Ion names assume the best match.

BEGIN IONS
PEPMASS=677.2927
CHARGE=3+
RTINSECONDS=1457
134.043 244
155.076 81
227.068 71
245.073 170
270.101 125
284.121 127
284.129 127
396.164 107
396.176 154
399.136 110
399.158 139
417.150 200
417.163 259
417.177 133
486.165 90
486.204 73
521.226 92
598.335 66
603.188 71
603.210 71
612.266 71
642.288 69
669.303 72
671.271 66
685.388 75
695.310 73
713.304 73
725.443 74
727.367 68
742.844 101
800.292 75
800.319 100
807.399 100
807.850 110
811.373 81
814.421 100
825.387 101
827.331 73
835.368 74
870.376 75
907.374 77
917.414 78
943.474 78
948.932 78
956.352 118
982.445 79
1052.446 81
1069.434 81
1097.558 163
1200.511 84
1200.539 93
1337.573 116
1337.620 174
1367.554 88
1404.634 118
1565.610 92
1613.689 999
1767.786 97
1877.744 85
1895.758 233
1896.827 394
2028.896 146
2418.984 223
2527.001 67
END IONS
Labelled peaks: 134.043 = y1; 417.163 = y4; 486.165 = b5; 671.271 = b7; 800.319 = b8; 1200.539 = b12; 1337.620 = b13; 669.303 = b13^2+; 742.844 = b14^2+; 1613.689 = b15; 1767.786 = b17; 1896.827 = b18; 948.932 = b18^2+; 245.073 = y2-H2O; 399.158 = y4-H2O; 956.352 = b10-H2O; 1069.434 = b11-H2O; 284.121 = int(EPG)
Candidate peptides:
1) SPGDENAESSIIHFEPGED | confident
Chemical formula: C85H124N22O36
Error: +0.7 ppm
Explained intensity: 43%
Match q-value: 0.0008
From protein: Baculoviral IAP repeat-containing protein 3 (BIRC3, Q13489)
Residues: 351-369
Species: Homo sapiens
Observed mass: 2028.856 Da
Order taken from the database: S1-E5, N6-A7, S9-I12, P16-G17

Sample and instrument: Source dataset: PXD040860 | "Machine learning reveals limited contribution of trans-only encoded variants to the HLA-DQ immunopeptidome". Sample species: Homo sapiens. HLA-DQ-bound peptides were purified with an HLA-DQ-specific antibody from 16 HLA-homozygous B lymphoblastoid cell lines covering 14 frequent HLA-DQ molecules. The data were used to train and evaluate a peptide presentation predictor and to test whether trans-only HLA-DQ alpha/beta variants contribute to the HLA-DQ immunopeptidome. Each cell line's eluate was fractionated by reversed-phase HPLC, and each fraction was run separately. Sample conditions: run type: fraction series; strain: IHW09031; material: HLA-homozygous B lymphoblastoid cells; medium: RPMI with 15% fetal bovine serum and sodium pyruvate; extract: HLA-DQ-bound peptides (SPVL3 antibody affinity eluate); fraction: RP-HPLC fraction 21. Which protease was used? None; the peptides were measured undigested. The instrument was TripleTOF 5600.